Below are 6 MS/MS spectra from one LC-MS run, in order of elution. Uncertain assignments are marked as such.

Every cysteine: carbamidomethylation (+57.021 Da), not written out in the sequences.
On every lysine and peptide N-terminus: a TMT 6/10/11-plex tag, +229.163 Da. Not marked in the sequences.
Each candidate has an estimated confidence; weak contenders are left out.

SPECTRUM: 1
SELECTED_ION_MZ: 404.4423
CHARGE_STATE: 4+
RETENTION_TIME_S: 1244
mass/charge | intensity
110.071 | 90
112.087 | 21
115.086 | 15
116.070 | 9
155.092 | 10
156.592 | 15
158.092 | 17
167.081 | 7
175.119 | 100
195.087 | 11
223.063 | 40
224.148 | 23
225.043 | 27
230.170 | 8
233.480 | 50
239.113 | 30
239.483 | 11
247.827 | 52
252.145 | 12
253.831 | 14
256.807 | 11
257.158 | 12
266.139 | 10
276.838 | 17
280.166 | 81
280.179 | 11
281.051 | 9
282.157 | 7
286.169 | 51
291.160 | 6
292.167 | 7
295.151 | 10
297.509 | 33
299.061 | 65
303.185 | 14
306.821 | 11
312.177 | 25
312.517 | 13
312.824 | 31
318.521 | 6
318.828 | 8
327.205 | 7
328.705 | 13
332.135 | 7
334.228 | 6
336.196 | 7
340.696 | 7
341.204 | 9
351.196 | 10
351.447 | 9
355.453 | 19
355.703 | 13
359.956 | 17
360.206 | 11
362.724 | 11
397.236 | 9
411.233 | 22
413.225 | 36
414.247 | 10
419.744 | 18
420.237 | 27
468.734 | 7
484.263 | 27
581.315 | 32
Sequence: S[Phospho]RSRAS[Phospho]PATHR
How sure: low, 45%
Close rivals: SRS[Phospho]RAS[Phospho]PATHR (very low, 25%); S[Phospho]RS[Phospho]RASPATHR (very low, 25%)
Peak identities, taking the likeliest candidate: [(175.12, "y(1)+"), (110.07, "imm(H)"), (413.23, "y(3)+"), (581.32, "y(5)+"), (484.26, "y(4)+"), (312.18, "y(2)+"), (112.09, "imm(R-NH3)"), (158.09, "y(1)-NH3+"), (156.59, "y(2)++"), (295.15, "y(2)-NH3+"), (266.14, "b(4)+++"), (230.17, "intact tag"), (282.16, "y(5)-H2O++"), (468.73, "b(6)-H3PO4++"), (291.16, "y(5)++")]

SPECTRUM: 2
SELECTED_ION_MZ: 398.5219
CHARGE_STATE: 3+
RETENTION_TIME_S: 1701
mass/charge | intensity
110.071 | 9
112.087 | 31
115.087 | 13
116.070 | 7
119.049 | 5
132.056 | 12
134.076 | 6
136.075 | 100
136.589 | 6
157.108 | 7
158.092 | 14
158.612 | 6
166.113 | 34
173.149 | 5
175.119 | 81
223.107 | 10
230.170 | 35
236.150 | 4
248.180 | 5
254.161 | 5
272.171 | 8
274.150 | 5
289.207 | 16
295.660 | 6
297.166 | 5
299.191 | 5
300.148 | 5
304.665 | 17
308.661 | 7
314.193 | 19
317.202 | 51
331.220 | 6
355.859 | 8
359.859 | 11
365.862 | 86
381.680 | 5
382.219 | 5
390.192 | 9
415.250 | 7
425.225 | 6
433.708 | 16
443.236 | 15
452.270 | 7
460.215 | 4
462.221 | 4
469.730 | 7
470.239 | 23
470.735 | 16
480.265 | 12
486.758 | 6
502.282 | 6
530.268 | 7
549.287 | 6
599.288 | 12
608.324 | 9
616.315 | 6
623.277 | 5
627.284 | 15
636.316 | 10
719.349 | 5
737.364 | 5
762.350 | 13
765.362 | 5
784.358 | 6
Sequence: SYS[Phospho]SERR
How sure: high, 95%
Peak identities: [(136.08, "imm(Y)"), (365.86, "p-H3PO4+++"), (175.12, "y(1)+"), (317.20, "b(1)+"), (230.17, "intact tag"), (166.11, "y(2)++"), (112.09, "imm(R-NH3)"), (314.19, "y(2)-NH3+"), (289.21, "a(1)+"), (443.24, "y(3)-NH3+"), (158.09, "y(1)-NH3+"), (480.27, "b(2)+"), (636.32, "b(4)-H3PO4+"), (390.19, "y(6)-H3PO4++"), (157.11, "y(1)-H2O+"), (530.27, "y(4)-NH3+"), (308.66, "y(5)-H3PO4++"), (452.27, "a(2)+"), (616.32, "y(5)-H3PO4+"), (331.22, "y(2)+"), (549.29, "b(3)-H3PO4+"), (274.15, "y(4)++"), (765.36, "b(5)-H3PO4+")]

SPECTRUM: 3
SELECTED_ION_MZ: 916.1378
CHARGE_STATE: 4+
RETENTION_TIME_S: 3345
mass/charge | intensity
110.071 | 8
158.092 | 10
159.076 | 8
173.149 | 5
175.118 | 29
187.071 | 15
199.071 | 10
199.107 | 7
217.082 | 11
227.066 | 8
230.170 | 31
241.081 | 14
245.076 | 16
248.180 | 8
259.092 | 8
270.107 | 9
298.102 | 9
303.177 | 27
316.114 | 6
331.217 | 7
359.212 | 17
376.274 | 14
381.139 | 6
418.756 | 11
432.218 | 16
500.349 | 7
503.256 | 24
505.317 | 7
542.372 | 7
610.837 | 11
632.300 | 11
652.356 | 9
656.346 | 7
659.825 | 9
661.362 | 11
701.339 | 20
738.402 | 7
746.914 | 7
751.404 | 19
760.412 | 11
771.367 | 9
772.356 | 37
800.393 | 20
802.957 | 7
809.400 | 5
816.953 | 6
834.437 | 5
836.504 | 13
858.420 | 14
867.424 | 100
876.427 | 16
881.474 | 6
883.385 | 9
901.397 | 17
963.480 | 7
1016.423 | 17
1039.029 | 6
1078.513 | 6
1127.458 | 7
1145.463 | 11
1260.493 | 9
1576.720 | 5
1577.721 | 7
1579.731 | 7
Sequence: RRPGAS[Phospho]PTGETPTIEEGEEDEDEAS[Phospho]EAEGAR
How sure: very high, 98%
Peak identities: [(772.36, "y(8)-H3PO4+"), (230.17, "intact tag"), (175.12, "y(1)+"), (303.18, "y(3)+"), (503.26, "y(5)+"), (701.34, "b(11)-H2O++"), (800.39, "b(13)-H2O++"), (901.40, "y(9)-H3PO4+"), (1016.42, "y(10)-H3PO4+"), (245.08, "int. ED"), (432.22, "y(4)+"), (187.07, "int. GE"), (241.08, "int. EE-H2O"), (836.50, "b(6)-H3PO4+"), (760.41, "b(13)-H3PO4++"), (661.36, "b(11)-H3PO4++"), (217.08, "int. ED-CO"), (632.30, "y(6)+"), (418.76, "b(6)-H3PO4++"), (610.84, "b(10)-H3PO4++"), (1145.46, "y(11)-H3PO4+"), (158.09, "y(1)-NH3+"), (1260.49, "y(12)-H3PO4+"), (659.83, "b(10)++"), (298.10, "int. EEG-H2O"), (227.07, "int. ED-H2O"), (259.09, "int. EE"), (159.08, "int. TG"), (542.37, "b(2)+"), (199.11, "int. PT"), (881.47, "b(15)-H3PO4++"), (316.11, "int. EEG"), (816.95, "b(14)-H3PO4++"), (1039.03, "b(18)-H3PO4++"), (809.40, "b(13)++")]

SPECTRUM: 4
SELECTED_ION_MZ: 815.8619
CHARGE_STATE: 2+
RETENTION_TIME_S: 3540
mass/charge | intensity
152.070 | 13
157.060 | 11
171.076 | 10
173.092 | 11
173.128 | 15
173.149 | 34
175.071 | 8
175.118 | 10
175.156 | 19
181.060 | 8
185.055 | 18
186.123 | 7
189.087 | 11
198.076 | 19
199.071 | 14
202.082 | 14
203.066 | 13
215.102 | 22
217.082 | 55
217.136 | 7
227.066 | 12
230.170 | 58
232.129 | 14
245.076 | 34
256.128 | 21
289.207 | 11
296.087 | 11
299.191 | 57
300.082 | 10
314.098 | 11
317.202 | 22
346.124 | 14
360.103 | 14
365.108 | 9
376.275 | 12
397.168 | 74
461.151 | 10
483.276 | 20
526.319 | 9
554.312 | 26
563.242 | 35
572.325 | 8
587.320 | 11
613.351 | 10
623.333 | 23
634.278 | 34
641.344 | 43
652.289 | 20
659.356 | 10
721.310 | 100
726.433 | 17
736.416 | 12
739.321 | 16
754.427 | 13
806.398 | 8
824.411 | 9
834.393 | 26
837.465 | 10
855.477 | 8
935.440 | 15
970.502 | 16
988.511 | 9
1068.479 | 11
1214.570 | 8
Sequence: S[Phospho]PSASITDEDSNV
How sure: high, 90%
Peak identities: [(721.31, "b(5)-H2O+"), (397.17, "b(1)+"), (230.17, "intact tag"), (217.08, "int. TD"), (641.34, "b(5)-H3PO4+"), (245.08, "int. DE"), (634.28, "b(4)-H2O+"), (834.39, "b(6)-H2O+"), (554.31, "b(4)-H3PO4+"), (215.10, "y(2)-NH3+"), (256.13, "int. PSA"), (483.28, "b(3)-H3PO4+"), (652.29, "b(4)+"), (185.06, "int. DS-H2O"), (739.32, "b(5)+"), (970.50, "b(8)-H3PO4+"), (935.44, "b(7)-H2O+"), (202.08, "int. SN"), (232.13, "y(2)+"), (199.07, "int. TD-H2O"), (346.12, "int. TDE"), (360.10, "int. DED"), (203.07, "int. DS"), (754.43, "b(6)-H3PO4+"), (227.07, "int. DE-H2O"), (189.09, "int. TD-CO"), (1068.48, "b(8)+"), (461.15, "int. TDED"), (175.07, "int. DS-CO"), (855.48, "b(7)-H3PO4+"), (1214.57, "b(10)-H3PO4+")]

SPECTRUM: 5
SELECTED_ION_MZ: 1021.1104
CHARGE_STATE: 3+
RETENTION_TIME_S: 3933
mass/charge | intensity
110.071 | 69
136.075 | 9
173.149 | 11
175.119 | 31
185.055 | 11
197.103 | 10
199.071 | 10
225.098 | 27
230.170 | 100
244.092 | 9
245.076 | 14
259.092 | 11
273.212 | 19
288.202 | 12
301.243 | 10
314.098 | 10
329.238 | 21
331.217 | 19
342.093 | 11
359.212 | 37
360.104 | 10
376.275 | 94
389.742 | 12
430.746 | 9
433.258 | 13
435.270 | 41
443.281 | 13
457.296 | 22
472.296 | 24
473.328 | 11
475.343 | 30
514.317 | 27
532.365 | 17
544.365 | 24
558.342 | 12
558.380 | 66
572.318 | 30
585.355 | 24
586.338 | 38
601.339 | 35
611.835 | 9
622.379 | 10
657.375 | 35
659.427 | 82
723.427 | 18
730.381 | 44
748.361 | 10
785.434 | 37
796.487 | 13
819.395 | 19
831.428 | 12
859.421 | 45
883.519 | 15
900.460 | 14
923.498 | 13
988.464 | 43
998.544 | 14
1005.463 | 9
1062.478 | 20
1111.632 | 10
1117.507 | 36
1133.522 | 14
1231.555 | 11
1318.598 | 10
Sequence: ELEEEEENSDEDELDS[Phospho]HTM[Oxidation]VK
How sure: moderate, 75%
Close rivals: ELEEEEENS[Phospho]DEDELDSHTM[Oxidation]VK (very low, 20%)
Peak identities, taking the likeliest candidate: [(230.17, "intact tag"), (376.28, "y(1)+"), (659.43, "y(4)-CH4SO+"), (110.07, "imm(H)"), (558.38, "y(3)-CH4SO+"), (859.42, "b(5)+"), (730.38, "b(4)+"), (988.46, "b(6)+"), (359.21, "b(1)+"), (1117.51, "b(7)+"), (601.34, "b(3)+"), (475.34, "y(2)+"), (472.30, "b(2)+"), (331.22, "a(1)+"), (723.43, "y(4)+"), (796.49, "y(5)-CH4SO+"), (831.43, "a(5)+"), (342.09, "int. DED-H2O"), (1231.56, "b(8)+"), (622.38, "y(3)+"), (360.10, "int. DED"), (430.75, "y(5)++")]

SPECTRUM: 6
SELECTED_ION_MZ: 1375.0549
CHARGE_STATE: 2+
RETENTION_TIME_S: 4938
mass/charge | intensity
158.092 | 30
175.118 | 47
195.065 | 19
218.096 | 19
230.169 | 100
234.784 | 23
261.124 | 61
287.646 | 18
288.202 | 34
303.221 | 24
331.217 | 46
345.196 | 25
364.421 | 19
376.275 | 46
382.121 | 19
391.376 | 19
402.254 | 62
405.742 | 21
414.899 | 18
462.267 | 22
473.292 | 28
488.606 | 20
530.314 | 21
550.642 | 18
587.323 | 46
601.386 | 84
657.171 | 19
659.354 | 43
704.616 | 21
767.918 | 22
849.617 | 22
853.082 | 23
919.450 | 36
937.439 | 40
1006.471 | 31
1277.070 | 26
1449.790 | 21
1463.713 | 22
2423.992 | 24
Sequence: TAAGEYDS[Phospho]VS[Phospho]ESEDEEMLEIR
How sure: low, 40%
Close rivals: TAAGEYDS[Phospho]VSES[Phospho]EDEEMLEIR (low, 40%); TAAGEYDSVS[Phospho]ES[Phospho]EDEEMLEIR (very low, 15%)
Peak identities, taking the likeliest candidate: [(230.17, "intact tag"), (402.25, "b(2)+"), (175.12, "y(1)+"), (331.22, "b(1)+"), (659.35, "b(5)+"), (937.44, "b(7)+"), (919.45, "y(7)+"), (288.20, "y(2)+"), (1006.47, "b(8)-H3PO4+"), (158.09, "y(1)-NH3+"), (473.29, "b(3)+"), (303.22, "a(1)+"), (530.31, "b(4)+")]

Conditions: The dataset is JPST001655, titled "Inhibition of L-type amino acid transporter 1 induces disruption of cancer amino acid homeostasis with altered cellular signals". The sample material stems from Homo sapiens. Tryptic phosphopeptides enriched by Fe(III)-IMAC, TMT 10-plex labeled, mixed, high pH C18 fractionated; nano LC-MS/MS on Q Exactive, MS2-based TMT quantitation. Sample conditions: material: biliary tract cancer cells; strain: KKU-100; time: 15 min; extract: Fe(III)-IMAC phosphopeptide enrichment. Proteins were proteolysed with trypsin. These spectra were measured on Q Exactive.